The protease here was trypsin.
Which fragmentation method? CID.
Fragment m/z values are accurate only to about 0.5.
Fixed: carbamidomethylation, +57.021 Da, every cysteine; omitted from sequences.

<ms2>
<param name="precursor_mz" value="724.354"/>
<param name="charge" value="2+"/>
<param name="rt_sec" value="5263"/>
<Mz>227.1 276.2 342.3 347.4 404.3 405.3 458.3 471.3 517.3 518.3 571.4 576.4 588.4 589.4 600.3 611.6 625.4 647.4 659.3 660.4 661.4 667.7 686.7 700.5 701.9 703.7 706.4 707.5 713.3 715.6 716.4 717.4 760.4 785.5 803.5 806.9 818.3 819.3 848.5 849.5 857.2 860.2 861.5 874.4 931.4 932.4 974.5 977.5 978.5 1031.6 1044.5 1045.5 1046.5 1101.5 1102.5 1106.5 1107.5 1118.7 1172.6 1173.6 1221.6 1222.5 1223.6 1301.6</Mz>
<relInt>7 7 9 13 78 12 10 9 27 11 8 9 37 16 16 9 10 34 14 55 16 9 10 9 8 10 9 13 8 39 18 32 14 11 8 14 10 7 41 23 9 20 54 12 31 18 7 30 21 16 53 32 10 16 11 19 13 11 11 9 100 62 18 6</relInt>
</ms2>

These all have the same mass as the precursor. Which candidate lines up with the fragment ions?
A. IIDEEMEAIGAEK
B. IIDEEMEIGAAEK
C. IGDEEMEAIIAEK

Option A.

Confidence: 99%
Annotation:
m/z 227.1: b2
m/z 276.2: y2
m/z 342.3: b3
m/z 347.4: y3
m/z 404.3: y4
m/z 405.3: y4 isotope
m/z 471.3: b4
m/z 517.3: y5
m/z 518.3: y5 isotope
m/z 571.4: y6-NH3
m/z 588.4: y6
m/z 589.4: y6 isotope
m/z 600.3: b5
m/z 713.3: b6-H2O
m/z 715.6: p-H2O++
m/z 717.4: y7
m/z 848.5: y8
m/z 849.5: y8 isotope
m/z 931.4: b8
m/z 932.4: b8 isotope
m/z 977.5: y9
m/z 978.5: y9 isotope
m/z 1044.5: b9
m/z 1045.5: b9 isotope
m/z 1101.5: b10
m/z 1102.5: b10 isotope
m/z 1106.5: y10
m/z 1107.5: y10 isotope
m/z 1172.6: b11
m/z 1173.6: b11 isotope
m/z 1221.6: y11
m/z 1222.5: y11 isotope
m/z 1301.6: b12